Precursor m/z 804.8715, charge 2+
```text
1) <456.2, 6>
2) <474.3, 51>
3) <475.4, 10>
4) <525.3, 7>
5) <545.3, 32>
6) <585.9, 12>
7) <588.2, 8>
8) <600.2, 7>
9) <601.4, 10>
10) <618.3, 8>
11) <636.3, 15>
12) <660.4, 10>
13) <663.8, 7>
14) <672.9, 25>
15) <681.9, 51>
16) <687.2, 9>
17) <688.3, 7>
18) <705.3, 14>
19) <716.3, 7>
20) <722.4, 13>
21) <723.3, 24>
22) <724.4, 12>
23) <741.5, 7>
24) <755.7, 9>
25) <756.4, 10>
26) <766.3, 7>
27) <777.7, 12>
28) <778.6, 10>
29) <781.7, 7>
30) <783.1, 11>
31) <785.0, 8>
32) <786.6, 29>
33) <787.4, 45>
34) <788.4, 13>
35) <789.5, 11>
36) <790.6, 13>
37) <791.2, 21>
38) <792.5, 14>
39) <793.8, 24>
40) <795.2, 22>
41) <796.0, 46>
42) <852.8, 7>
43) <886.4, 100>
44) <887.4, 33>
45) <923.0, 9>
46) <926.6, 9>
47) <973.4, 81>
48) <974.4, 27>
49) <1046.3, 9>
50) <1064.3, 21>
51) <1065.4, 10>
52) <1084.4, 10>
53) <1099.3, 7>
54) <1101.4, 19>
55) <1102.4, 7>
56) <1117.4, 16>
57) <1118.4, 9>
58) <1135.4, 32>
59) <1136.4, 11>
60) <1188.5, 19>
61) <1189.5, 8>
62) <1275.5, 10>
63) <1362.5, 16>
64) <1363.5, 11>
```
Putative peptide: FVSSSQSPEDAPTEK 99%
Mods: none; Molecular formula: C68H105N17O28; Precursor mass error: -1.9 ppm; Matched intensity: 63%; Precursor neutral mass: 1607.728 Da
Fragment assignments:
456.2: y4-H2O
474.3: y4
475.4: y4 M+1
545.3: y5
618.3: b6-H2O
636.3: b6
660.4: y6
681.9: y13++
705.3: b7-H2O
723.3: b7
724.4: b7 M+1
796.0: parent-H2O++
886.4: y8
887.4: y8 M+1
973.4: y9
974.4: y9 M+1
1046.3: b10-H2O
1064.3: b10
1065.4: b10 M+1
1084.4: y10-NH3
1101.4: y10
1102.4: y10 M+1
1117.4: b11-H2O
1135.4: b11
1136.4: b11 M+1
1188.5: y11
1189.5: y11 M+1
1275.5: y12
1362.5: y13
1363.5: y13 M+1

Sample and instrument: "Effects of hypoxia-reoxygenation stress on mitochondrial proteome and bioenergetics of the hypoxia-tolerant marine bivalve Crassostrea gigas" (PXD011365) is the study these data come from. The sample originates from Magallana gigas. Sample details: material: gill mitochondria; extract: phosphoprotein-enriched mitochondrial proteins. Proteolysis was carried out with trypsin. Fragment masses are of low resolution, good to about 0.5 m/z.